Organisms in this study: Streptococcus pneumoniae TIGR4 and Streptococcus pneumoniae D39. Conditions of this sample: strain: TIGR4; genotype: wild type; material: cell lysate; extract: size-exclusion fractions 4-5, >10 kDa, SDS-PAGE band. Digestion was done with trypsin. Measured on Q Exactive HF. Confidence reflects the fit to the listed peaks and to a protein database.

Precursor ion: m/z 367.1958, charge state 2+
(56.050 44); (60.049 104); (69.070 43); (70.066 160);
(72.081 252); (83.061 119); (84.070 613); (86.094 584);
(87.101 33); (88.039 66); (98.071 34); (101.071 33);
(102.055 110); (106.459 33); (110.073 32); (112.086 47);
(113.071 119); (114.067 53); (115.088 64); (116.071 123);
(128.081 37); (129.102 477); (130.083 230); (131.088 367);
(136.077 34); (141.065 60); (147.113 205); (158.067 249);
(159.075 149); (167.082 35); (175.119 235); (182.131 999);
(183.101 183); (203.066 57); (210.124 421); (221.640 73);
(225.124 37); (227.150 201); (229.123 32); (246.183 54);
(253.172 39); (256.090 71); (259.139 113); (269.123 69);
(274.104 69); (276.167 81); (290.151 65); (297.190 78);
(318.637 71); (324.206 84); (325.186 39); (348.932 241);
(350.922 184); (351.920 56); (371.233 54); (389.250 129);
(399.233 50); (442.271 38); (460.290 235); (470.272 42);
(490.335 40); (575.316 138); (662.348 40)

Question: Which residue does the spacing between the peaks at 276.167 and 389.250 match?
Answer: Gap: 113.083 | Match: leucine or isoleucine (L/I) | Residue mass: 113.084

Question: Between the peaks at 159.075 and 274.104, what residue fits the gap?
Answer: Gap of 115.029 observed, consistent with residue mass 115.027 for aspartate (D).

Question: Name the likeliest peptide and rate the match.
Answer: ASDALTR
Estimated confidence: secure

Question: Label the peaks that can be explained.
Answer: 86.094 (imm L/I) | 88.039 (imm D) | 112.086 (imm R-NH3) | 141.065 (b2-H2O) | 159.075 (b2) | 175.119 (y1) | 221.640 (y4-H2O^2+) | 256.090 (b3-H2O) | 259.139 (y2-NH3) | 274.104 (b3) | 276.167 (y2) | 389.250 (y3) | 460.290 (y4) | 575.316 (y5) | 662.348 (y6)

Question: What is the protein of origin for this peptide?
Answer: LemA protein (lemA, A0A0H2ZNX9, Streptococcus pneumoniae), residues 88 to 94.

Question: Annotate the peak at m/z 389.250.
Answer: mz=389.250; ion=y3; description=the last 3 residues (LTR), charge 1+

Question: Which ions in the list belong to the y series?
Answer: y1, y2, y3, y4, y5 and y6.

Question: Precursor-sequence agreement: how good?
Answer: The error is +0.6 ppm relative to the theoretical m/z of 367.1956.